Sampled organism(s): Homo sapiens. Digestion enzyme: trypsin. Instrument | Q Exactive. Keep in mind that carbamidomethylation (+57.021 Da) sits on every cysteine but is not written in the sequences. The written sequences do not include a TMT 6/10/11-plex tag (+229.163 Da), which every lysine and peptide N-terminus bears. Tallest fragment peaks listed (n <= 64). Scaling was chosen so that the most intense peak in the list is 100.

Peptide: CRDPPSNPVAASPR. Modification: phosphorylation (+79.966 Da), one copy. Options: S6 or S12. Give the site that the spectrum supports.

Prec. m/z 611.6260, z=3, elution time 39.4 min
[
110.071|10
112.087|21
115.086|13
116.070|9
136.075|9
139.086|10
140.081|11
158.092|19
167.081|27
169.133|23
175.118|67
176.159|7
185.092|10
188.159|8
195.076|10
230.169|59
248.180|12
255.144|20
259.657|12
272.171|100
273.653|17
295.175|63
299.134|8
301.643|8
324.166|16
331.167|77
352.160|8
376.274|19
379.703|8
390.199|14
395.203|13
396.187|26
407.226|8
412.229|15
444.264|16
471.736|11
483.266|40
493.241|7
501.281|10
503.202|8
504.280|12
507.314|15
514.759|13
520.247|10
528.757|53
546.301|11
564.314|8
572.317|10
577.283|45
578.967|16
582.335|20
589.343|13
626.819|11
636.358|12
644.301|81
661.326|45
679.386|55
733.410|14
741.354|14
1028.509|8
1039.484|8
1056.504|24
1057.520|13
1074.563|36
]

The fragment evidence, b(7)^2+ at 528.757, b(8)^2+ at 577.283 and b(7) at 1056.504, agrees with S12 but not with S6. The site turns out to be S12: CRDPPSNPVAAS(+79.97)PR.

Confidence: 99%
Interpreted peaks:
  112.087 Imm-R-NH3
  158.092 y(1)-NH3
  167.081 int PS-H2O
  175.118 y(1)
  185.092 int PS
  230.169 intact tag
  255.144 y(2)-NH3
  272.171 y(2)
  273.653 b(2)^2+
  299.134 int PSN
  331.167 b(3)^2+
  390.199 b(1)
  396.187 int PPSN
  412.229 y(4)-H3PO4
  471.736 b(6)^2+
  483.266 y(5)-H3PO4
  493.241 int PPSNP
  520.247 b(7)-NH3^2+
  528.757 b(7)^2+
  546.301 b(2)
  577.283 b(8)^2+
  578.967 prec-H3PO4^3+
  582.335 y(6)-H3PO4
  626.819 b(9)^2+
  661.326 b(3)
  679.386 y(7)-H3PO4
  741.354 b(4)-NH3
  1028.509 a(7)
  1039.484 b(7)-NH3
  1056.504 b(7)
  1074.563 y(11)-H3PO4